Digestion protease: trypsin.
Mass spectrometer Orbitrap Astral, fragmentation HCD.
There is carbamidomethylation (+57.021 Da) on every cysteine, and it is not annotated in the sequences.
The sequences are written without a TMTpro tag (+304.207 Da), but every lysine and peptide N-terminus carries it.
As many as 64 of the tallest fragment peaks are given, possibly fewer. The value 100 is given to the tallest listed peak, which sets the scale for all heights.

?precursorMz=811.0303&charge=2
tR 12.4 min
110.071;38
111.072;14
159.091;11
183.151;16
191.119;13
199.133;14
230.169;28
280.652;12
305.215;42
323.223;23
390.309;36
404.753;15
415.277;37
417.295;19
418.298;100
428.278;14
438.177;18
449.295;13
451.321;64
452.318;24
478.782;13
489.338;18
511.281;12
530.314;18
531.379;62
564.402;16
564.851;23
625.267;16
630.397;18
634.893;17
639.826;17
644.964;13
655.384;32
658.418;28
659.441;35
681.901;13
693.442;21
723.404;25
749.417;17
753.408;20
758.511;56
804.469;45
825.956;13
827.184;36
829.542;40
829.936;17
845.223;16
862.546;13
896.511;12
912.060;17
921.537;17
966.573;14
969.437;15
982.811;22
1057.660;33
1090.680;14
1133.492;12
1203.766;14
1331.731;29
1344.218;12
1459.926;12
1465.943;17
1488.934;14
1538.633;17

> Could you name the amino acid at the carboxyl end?
Lysine (K).

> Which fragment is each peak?
451.321 [y1] | 564.402 [y2] | 693.442 [y3] | 1090.680 [y7] | 1203.766 [y8] | 418.298 [b1] | 531.379 [b2] | 659.441 [b3] | 758.511 [b4] | 829.542 [b5] | 1057.660 [b7] | 390.309 [a1] | 305.215 [intact tag]

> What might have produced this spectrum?
IIQVAVELK
Chance of being right: 99%
Other possibilities: nothing close

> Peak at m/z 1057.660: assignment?
The peak at m/z 1057.660 is assigned to b7, which represents the first 7 residues (IIQVAVE), charge 1+.

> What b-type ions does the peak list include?
b1, b2, b3, b4, b5 and b7.

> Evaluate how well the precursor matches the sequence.
-0.7 ppm, based on a calculated m/z of 811.0308.

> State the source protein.
Breast cancer anti-estrogen resistance protein 3 (BCAR3, O75815), residues 630 to 638.